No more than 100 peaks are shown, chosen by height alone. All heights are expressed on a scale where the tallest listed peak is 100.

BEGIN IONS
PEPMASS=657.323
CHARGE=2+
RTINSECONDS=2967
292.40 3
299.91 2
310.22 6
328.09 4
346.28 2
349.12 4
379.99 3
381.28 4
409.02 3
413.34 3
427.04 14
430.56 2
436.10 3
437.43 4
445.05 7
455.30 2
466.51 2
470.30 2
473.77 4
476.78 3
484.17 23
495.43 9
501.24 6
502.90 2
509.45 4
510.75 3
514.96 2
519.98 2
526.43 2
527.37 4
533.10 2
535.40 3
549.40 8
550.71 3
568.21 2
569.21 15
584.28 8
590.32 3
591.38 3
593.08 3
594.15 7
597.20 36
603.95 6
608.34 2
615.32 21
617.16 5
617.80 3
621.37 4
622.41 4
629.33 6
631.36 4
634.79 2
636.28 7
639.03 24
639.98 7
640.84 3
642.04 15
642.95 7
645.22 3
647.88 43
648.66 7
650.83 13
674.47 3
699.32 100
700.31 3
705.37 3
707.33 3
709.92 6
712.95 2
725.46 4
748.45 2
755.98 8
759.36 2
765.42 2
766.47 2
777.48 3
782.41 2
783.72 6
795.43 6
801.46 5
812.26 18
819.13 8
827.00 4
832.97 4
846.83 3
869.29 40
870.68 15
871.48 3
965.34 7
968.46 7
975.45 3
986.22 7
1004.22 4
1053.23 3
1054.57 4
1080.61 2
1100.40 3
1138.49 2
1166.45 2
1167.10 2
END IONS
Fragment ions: 699.32 = y6+, 647.88 = prec-H2O++, 869.29 = y8+, 597.20 = b6-H2O+, 484.17 = b5-H2O+, 615.32 = b6+, 812.26 = y7+, 642.04 = y5+, 427.04 = b4-H2O+, 819.13 = b8+, 968.46 = y9+, 445.05 = b4+, 642.95 = y5+ 13C, 700.31 = y6+ 13C, 1166.45 = y11-H2O+
Suggested sequence: ESEVGIGFNAYK [confident]
Calculated mass: 1312.6299 Da; Matched intensity: 48%; Backbone bonds with an ion: 6 of 11; Protein: Chaperonin GroEL (groEL, A0A1M5YVS5); Protein's organism: Butyrivibrio fibrisolvens

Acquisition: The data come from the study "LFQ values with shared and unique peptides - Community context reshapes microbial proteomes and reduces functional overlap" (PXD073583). Conditions of this sample: medium: YCFA medium. The protease used was trypsin. Frag. method: CID. MS2 resolution: low (0.5 m/z tolerance).